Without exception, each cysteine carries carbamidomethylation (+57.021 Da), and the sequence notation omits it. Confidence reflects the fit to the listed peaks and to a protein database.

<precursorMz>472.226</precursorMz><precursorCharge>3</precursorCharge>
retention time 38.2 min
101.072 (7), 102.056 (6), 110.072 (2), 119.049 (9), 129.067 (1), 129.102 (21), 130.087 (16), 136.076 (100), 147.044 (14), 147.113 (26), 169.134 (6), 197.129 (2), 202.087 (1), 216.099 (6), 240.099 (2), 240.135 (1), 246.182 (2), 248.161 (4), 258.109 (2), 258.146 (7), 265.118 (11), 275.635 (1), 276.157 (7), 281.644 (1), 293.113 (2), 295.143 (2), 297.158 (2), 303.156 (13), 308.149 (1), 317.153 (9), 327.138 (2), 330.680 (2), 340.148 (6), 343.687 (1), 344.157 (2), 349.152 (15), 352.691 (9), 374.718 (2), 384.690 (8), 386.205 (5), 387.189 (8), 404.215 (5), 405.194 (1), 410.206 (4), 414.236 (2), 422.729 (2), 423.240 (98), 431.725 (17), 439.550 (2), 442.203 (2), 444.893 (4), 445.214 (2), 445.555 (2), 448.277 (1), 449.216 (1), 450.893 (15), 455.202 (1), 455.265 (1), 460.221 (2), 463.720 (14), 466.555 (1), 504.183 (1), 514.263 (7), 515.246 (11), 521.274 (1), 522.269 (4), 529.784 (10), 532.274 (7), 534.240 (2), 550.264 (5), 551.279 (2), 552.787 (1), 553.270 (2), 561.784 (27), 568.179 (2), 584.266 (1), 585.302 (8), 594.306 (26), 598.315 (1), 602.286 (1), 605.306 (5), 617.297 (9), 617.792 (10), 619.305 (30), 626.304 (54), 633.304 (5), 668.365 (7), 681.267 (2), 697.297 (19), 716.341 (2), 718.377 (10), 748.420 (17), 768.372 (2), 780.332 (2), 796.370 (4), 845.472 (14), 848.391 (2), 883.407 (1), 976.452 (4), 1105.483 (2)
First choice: YERTM[+15.9949]VSQQEK, probability 0.99
PTMs: oxidation on M5
Elemental formula: C58H95N17O22S
Calculated mass: 1413.6558 Da
Bond coverage: 10 of 10
Protein match: ATP-binding cassette sub-family D member 3 (ABCD3, P28288)
Species: Homo sapiens
Peak labels: 101.072 -> imm(Q), 102.056 -> imm(E), 129.102 -> y1-H2O, 130.087 -> y1-NH3, 136.076 -> imm(Y), 147.113 -> y1, 216.099 -> internal-SQ, 240.099 -> internal-QE-H2O, 258.109 -> internal-QE, 258.146 -> y2-H2O, 265.118 -> a2, 275.635 -> b4++, 276.157 -> y2, 293.113 -> b2, 340.148 -> b5-H2O++, 344.157 -> internal-SQQ, 349.152 -> b5++, 386.205 -> y3-H2O, 387.189 -> y3-NH3, 404.215 -> y3, 405.194 -> internal-RTM[+15.9949], 442.203 -> b7++, 449.216 -> b3, 450.893 -> parent-CH4SO+++, 466.555 -> parent-NH3+++, 514.263 -> y4-H2O, 515.246 -> y4-NH3, 522.269 -> a4, 529.784 -> y9-CH4SO++, 532.274 -> y4, 534.240 -> internal-ERTM[+15.9949], 550.264 -> b4, 553.270 -> y9-NH3++, 561.784 -> y9++, 594.306 -> y10-CH4SO++, 617.297 -> y10-H2O++, 617.792 -> y10-NH3++, 619.305 -> y5, 626.304 -> y10++, 633.304 -> b5-CH4SO, 697.297 -> b5, 718.377 -> y6, 768.372 -> a6, 796.370 -> b6, 848.391 -> y7-NH3, 883.407 -> b7

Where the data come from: Organism of origin: Homo sapiens. Recorded for this sample: method: Q Exactive, LC-MS/MS. Digestion protease: trypsin. Note that fragmentation was by HCD.